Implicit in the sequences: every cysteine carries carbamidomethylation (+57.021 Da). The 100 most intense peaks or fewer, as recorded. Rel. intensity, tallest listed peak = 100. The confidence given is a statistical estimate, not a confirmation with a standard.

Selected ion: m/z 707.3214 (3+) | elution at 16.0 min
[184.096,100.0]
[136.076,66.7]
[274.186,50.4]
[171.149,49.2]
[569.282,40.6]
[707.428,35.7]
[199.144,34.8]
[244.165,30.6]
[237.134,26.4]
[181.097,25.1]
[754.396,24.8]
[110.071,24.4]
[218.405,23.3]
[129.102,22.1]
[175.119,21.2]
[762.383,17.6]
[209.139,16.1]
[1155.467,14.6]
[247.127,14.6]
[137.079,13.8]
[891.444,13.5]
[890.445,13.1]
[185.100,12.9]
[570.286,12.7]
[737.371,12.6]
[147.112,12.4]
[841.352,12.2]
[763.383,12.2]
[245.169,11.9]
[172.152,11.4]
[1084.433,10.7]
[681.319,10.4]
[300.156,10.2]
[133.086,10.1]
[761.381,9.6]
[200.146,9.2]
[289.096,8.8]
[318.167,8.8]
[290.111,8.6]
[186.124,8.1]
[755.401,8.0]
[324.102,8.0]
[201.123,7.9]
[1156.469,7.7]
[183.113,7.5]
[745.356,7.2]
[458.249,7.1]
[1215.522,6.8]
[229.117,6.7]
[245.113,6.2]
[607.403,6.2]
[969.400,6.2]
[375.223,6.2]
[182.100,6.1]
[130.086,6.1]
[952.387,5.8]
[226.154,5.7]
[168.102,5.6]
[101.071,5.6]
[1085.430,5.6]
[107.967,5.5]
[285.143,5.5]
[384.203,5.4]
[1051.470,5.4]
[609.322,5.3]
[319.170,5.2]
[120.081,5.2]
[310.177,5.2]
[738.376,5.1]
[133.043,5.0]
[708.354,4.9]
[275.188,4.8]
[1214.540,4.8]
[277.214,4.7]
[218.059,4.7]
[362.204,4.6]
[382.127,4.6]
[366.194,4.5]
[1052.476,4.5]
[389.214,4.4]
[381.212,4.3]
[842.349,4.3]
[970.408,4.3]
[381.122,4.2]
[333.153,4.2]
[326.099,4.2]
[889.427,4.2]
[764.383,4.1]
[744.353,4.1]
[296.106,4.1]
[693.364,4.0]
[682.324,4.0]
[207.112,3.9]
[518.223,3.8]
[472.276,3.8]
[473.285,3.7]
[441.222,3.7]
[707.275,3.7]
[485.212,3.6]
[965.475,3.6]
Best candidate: HVFGQPAK[+100.0160]ADQCYEDVR
Probability correct: 0.99
Modified residues: succinylation on K8
Formula: C91H134N26O31S
Calculated mass: 2118.9429 Da
Explained intensity: 36%
Backbone bonds with an ion: 13 of 16
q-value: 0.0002
Protein: Coronin-1A (Coro1a, O89053)
Protein positions: 13-29
Species: Mus musculus
Interpreted peaks: Q immonium at 101.071 | H immonium at 110.071 | F immonium at 120.081 | C(cam) immonium at 133.043 | Y immonium at 136.076 | Y immonium iso1 at 137.079 | y1 at 175.119 | a2 at 209.139 | b2 at 237.134 | y2 at 274.186 | y2 iso1 at 275.188 | b5²⁺ at 285.143 | FGQ internal at 333.153 | b3-H2O at 366.194 | b3 at 384.203 | y3 at 389.214 | b4 at 441.222 | y7²⁺ at 485.212 | b5 at 569.282 | b5 iso1 at 570.286 | y5 at 681.319 | y5 iso1 at 682.324 | b7 at 737.371 | b7 iso1 at 738.376 | y6 at 841.352 | y6 iso1 at 842.349 | y7-NH3 at 952.387 | b8 at 965.475 | y7 at 969.400 | y7 iso1 at 970.408 | y8 at 1084.433 | y8 iso1 at 1085.430 | y9 at 1155.467 | y9 iso1 at 1156.469

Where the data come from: Sample organism: Mus musculus. The sample: strain: C57BL/6; material: brain tissue; treatment: sham (saline injection); time: 3 days after surgery; extract: succinyllysine-enriched peptides. The sample was digested using trypsin. The spectra come from Q Exactive HF, and fragmentation was by HCD.